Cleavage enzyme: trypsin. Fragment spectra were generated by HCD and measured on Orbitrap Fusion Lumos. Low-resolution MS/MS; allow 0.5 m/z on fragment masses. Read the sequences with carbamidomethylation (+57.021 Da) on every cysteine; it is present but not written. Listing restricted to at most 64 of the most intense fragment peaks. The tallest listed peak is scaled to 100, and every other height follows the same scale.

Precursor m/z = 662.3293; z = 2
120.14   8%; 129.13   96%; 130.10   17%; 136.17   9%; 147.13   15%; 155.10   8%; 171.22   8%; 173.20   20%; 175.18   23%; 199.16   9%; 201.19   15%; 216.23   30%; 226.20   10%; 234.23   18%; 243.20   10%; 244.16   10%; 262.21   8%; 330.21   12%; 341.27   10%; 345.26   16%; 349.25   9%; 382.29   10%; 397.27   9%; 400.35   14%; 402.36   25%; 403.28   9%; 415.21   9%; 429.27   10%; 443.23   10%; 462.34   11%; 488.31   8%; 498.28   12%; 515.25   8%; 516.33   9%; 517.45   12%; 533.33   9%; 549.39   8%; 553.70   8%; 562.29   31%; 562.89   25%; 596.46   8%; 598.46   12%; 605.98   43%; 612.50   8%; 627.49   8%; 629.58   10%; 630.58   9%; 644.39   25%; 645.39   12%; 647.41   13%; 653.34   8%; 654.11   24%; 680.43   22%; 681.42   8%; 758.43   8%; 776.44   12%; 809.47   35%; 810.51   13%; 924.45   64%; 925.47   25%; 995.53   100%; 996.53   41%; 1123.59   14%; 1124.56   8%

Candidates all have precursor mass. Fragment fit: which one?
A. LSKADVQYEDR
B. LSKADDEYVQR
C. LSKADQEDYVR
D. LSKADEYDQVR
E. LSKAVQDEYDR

D. Matched b and y ions: 13 for A, 14 for B, 14 for C, 16 for D and 13 for E.

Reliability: confident
Fragment matches: 136.17 -> immonium Y, 173.20 -> a_2, 175.18 -> y_1, 201.19 -> b_2, 382.29 -> b_4-18, 400.35 -> b_4, 402.36 -> y_3, 403.28 -> y_3 isotope, 498.28 -> y_8^2+ or b_5-17, 515.25 -> b_5, 517.45 -> y_4, 562.29 -> y_9^2+, 605.98 -> y_10^2+, 644.39 -> b_6, 645.39 -> b_6 isotope, 653.34 -> precursor-18^2+, 680.43 -> y_5, 681.42 -> y_5 isotope, 809.47 -> y_6, 810.51 -> y_6 isotope, 924.45 -> y_7, 925.47 -> y_7 isotope, 995.53 -> y_8, 996.53 -> y_8 isotope, 1123.59 -> y_9, 1124.56 -> y_9 isotope